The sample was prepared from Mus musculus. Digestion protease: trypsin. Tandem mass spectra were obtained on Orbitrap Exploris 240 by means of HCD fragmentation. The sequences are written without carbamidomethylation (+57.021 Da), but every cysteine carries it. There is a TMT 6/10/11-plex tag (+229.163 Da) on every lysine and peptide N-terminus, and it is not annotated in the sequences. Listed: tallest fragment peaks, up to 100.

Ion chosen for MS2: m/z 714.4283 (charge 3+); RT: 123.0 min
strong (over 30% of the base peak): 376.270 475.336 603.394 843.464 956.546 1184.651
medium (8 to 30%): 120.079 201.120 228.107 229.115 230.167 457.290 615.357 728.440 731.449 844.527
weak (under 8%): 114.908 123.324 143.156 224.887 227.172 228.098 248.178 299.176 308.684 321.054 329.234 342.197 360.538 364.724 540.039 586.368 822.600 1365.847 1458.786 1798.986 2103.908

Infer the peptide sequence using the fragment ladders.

For the precursor at m/z 714.4283 in charge state 3+, the neutral mass is 2140.263 Da.

Take water plus a proton (19.018) as the start and read the y series from the C-terminus:
y1 376.270: +357.252 = K(+229.16)
y2 475.336: +99.066 = V
y3 603.394: +128.058 = Q
y4 731.449: +128.055 = Q
y5 844.527: +113.078 = L/I
Beyond the last y ion, up to the whole peptide (MH+): 1296.74 = a gap that this step does not resolve

Stepping through the b ions from the N-terminus, beginning from a proton (1.007):
b1 329.234: +328.227 = V with the terminal +229.16
b2 457.290: +128.056 = Q
b4 615.357: +158.067 = a gap (could be A + S, or G + T, in either order)
b5 728.440: +113.083 = L/I
b6 843.464: +115.024 = D
b7 956.546: +113.082 = L/I
b9 1184.651: +228.105 = a gap (could be D + L/I, or E + V, or M + P, or N + N, in either order)

Across the two ladders, b 1184.651 to the complement of y 844.527: 113.10 = L/I

What the steps support is VQ[158.067]LDL[228.105]LLQQVK; they leave the rest open. Each L may be isoleucine.

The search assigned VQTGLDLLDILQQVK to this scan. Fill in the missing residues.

158.067 Da is TG, whose residues add up to 158.069.
228.105 Da is LD, whose residues add up to 228.111.
Calculated mass 2140.287 Da; observed 2140.263 Da.

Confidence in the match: 0.99
Ion assignments: 201.120 -> int(LD-CO) | 227.172 -> int(LL) | 229.115 -> int(LD) | 230.167 -> intact tag | 329.234 -> b1 | 342.197 -> int(LDL) | 376.270 -> y1 | 457.290 -> b2 | 475.336 -> y2 | 586.368 -> y3-NH3 | 603.394 -> y3 | 615.357 -> b4 | 728.440 -> b5 | 731.449 -> y4 | 843.464 -> b6 | 844.527 -> y5 | 956.546 -> b7 | 1184.651 -> b9